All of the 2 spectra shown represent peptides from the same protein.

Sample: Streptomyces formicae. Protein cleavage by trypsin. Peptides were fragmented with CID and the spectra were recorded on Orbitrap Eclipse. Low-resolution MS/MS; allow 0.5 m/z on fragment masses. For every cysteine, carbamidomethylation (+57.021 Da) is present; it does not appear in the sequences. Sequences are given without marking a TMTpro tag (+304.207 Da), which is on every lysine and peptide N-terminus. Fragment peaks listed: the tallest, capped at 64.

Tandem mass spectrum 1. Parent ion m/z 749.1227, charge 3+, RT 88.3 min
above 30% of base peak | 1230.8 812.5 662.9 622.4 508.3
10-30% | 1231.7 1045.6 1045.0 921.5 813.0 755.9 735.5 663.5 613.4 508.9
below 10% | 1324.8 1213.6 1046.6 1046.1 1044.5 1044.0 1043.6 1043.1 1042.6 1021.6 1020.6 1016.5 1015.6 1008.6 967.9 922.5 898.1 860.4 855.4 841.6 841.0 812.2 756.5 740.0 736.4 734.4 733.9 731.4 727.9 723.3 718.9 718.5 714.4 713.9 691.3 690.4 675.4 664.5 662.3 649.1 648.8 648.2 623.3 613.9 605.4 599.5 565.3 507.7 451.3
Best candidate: KYDPLVWLGNK
How sure: very high
Other contenders: none found
Peaks accounted for:
y1	451.3
b3++	508.3
y2	565.3
y3-NH3	605.4
b5++	613.4
y3	622.4
y3 M+1	623.3
b6++	662.9
y4-NH3	718.5
y4	735.5
y4 M+1	736.4
b7++	755.9
b8++	812.5
b9++	841.0
b10++	898.1
y5	921.5
y5 M+1	922.5
b3	1015.6
b3 M+1	1016.5
y6	1020.6
y6 M+1	1021.6
y8	1230.8
y8 M+1	1231.7
b6	1324.8

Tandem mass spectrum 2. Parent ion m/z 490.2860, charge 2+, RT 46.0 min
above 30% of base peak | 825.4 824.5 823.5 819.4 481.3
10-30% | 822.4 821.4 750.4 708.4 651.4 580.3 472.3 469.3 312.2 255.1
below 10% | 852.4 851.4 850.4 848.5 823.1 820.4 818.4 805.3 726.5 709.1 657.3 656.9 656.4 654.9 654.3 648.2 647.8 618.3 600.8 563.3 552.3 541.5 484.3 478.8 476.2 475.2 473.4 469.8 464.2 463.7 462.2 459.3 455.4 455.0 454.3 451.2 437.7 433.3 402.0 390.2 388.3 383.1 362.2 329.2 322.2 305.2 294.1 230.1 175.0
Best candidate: GAFAGPR
How sure: very high
Other contenders: none found
Peaks accounted for:
y1	175.0
y2-NH3	255.1
y3-NH3	312.2
y3	329.2
b1	362.2
b2	433.3
precursor-H2O++	481.3
a3	552.3
b3	580.3
y6	618.3
b4	651.4
b5	708.4
b6	805.3

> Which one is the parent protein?
Succinate dehydrogenase iron-sulfur protein (KY5_5205c, A0A291QFI7).

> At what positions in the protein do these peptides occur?
GAFAGPR (166-172), KYDPLVWLGNK (240-250).

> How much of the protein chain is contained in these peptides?
Coverage by residue: 18 of 256 (7%).